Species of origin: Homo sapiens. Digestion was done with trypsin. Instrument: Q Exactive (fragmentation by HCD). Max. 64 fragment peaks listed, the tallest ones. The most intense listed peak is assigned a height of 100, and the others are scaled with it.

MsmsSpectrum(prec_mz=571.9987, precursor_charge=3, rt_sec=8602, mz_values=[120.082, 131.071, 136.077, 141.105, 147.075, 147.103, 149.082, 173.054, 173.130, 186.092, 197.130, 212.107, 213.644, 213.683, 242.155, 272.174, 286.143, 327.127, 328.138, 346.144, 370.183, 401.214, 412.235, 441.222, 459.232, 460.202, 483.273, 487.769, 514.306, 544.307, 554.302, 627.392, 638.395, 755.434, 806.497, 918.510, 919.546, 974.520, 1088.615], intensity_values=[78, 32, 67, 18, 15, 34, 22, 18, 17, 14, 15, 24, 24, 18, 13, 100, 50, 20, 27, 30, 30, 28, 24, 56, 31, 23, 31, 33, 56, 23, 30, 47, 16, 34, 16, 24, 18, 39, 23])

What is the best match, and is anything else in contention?
DGLVLQGLYQLLEPR
Estimated probability: 99%
Other candidates: none close

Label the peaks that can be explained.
{"136.077": "immonium Y", "173.054": "b2", "272.174": "y2", "286.143": "b3", "401.214": "y3", "514.306": "y4", "627.392": "y5", "755.434": "y6", "918.510": "y7", "1088.615": "y9"}

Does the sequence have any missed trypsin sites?
Missed cleavages: none.

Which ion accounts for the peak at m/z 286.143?
The m/z 286.143 peak is b3, meaning the first 3 residues (DGL), charge 1+.

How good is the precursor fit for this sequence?
Calculated m/z 571.9893 implies an error of +16.4 ppm.

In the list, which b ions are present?
b2 and b3.